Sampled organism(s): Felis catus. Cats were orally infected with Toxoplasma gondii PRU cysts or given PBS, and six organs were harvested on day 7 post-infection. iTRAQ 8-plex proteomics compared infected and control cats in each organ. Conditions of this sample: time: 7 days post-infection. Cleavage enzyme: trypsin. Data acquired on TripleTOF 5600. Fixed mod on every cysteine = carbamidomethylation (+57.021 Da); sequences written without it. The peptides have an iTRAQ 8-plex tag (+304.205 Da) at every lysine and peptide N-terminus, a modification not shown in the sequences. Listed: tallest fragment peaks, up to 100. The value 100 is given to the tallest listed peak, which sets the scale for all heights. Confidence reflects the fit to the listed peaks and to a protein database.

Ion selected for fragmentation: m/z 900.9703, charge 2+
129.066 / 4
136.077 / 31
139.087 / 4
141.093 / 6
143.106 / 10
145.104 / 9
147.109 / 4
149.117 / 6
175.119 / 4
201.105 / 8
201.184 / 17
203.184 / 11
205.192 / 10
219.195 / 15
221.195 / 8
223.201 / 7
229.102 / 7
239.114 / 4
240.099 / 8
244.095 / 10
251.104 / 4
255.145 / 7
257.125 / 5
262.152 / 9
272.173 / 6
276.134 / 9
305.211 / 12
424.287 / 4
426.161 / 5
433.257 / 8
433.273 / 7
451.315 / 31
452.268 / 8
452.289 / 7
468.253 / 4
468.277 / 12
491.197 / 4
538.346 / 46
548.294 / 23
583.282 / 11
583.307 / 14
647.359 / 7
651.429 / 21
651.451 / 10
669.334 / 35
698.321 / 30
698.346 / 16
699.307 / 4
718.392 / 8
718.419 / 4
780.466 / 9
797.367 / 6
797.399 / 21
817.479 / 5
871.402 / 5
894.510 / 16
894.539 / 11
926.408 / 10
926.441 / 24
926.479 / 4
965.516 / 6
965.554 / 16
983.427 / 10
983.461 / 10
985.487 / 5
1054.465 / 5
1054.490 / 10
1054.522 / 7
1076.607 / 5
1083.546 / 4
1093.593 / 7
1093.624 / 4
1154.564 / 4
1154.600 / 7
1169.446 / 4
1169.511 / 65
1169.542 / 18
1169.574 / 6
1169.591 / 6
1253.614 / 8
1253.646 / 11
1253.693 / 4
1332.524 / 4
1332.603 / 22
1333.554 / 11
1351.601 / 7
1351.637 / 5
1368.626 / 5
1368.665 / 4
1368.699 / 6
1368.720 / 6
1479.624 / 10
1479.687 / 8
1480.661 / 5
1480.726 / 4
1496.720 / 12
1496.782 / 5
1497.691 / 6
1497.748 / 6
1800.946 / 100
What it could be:
1. QDVAVISDSYFPR: 99%
Mods: only the fixed ones | Chemical formula: C74[13C]7H125N20[15N]O25 | Calculated mass: 1799.9361 Da | Intensity explained: 25% | Cleavages seen: 9 of 12 | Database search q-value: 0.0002 | Source protein: Laminin subunit gamma 1 (LAMC1, A0ABI7WDT1) | Location: 511-523 | Neutral mass: 1799.926 Da | Residues whose order the peaks leave open: S7-D8, S9-F11
Annotated peaks: 136.077 [imm. Y], 175.119 [y1], 255.145 [y2-NH3], 272.173 [y2], 305.211 [tag ion], 433.273 [b1], 548.294 [b2], 647.359 [b3], 669.334 [y5], 718.392 [b4], 817.479 [b5], 871.402 [y7], 1083.546 [y9], 1154.600 [y10], 1253.646 [y11], 1351.637 [y12-NH3], 1368.665 [y12], 1800.946 [precursor]